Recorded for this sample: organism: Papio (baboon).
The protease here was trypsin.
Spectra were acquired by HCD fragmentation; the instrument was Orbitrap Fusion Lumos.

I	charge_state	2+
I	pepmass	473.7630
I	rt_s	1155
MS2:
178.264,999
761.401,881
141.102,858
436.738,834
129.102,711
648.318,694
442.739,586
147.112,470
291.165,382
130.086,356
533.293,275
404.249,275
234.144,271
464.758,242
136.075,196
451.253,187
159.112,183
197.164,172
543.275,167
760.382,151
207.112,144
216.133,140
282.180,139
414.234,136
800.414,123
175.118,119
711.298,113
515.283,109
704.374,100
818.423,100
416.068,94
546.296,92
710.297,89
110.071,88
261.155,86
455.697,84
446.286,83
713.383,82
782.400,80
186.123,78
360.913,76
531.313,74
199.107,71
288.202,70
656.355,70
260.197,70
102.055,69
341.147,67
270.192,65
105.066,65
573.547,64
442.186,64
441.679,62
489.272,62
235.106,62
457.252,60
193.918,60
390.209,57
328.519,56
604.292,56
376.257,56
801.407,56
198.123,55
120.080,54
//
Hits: {"(+57.02)-KLDELGSK": "45%", "K(+57.02)LDELGSK": "40%"}
The peaks do not settle the modification site.
Protein match: Claudin (CLDN11, A0A8I5NFZ2); Location: 43-50
What each peak is for the first candidate: E immonium 102.055; y1-H2O 129.102; y1-NH3 130.086; y1 147.112; b1 186.123; y2-H2O 216.133; y2 234.144; b2-NH3 282.180; y3 291.165; y4 404.249; b3 414.234; precursor-H2O^2 464.758; y5-H2O 515.283; y5 533.293; b4 543.275; y6 648.318; b5 656.355; b6 713.383; y7 761.401; b7-H2O 782.400; b7 800.414